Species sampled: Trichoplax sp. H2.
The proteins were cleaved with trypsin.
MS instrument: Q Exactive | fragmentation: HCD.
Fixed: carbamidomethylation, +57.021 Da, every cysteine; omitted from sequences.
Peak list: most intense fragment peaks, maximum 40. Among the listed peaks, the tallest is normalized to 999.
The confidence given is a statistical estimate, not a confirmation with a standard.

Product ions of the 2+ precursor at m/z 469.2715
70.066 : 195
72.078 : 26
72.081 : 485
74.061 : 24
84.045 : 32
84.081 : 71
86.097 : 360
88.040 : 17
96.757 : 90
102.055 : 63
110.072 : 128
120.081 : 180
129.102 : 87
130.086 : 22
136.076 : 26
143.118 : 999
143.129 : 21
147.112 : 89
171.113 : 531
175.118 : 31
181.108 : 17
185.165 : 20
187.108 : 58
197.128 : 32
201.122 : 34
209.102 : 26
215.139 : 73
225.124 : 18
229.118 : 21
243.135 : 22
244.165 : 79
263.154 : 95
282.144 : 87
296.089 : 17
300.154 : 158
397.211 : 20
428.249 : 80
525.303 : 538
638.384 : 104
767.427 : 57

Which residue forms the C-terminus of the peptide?
Lysine, written K.

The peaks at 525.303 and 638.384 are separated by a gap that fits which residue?
Gap of 113.081 observed, consistent with residue mass 113.084 for leucine or isoleucine (L/I).

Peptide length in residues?
9 residues.

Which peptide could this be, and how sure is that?
* AVELPPSPK | secure, 99%

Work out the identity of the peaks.
| m/z | ion |
|---|---|
| 143.118 | a2 |
| 525.303 | y5 |
| 171.113 | b2 |
| 72.081 | immonium V |
| 86.097 | immonium L/I |
| 70.066 | immonium P |
| 300.154 | b3 |
| 638.384 | y6 |
| 263.154 | y5 2+ |
| 147.112 | y1 |
| 282.144 | b3-H2O |
| 129.102 | y1-H2O |
| 428.249 | y4 |
| 244.165 | y2 |
| 215.139 | int EL-CO |
| 84.081 | immonium K-NH3 |
| 102.055 | immonium E |
| 767.427 | y7 |
| 201.122 | int VE-CO |
| 84.045 | immonium E-H2O |
| 130.086 | y1-NH3 |
| 243.135 | int EL |
| 229.118 | int VE |
| 225.124 | int EL-H2O |